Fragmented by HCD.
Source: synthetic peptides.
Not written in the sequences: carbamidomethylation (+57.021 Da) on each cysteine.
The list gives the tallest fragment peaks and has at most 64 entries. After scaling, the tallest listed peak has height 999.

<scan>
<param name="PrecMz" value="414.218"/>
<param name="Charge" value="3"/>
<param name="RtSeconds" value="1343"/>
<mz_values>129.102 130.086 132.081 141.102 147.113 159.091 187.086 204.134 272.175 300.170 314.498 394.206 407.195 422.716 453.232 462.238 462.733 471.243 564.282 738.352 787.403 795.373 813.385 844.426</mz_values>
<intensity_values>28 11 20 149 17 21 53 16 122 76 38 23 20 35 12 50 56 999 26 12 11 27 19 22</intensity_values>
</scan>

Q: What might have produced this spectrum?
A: LWPGPREGGSGK
Confidence: high

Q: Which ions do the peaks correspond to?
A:
* 147.11 = y1
* 204.13 = y2
* 787.40 = y8
* 394.21 = y8²⁺
* 844.43 = y9
* 422.72 = y9²⁺
* 471.24 = y10²⁺
* 314.50 = y10³⁺
* 564.28 = y11²⁺
* 300.17 = b2
* 129.10 = y1-H2O
* 130.09 = y1-NH3
* 462.24 = y10-H2O²⁺
* 462.73 = y10-NH3²⁺
* 272.18 = a2
* 159.09 = imm. W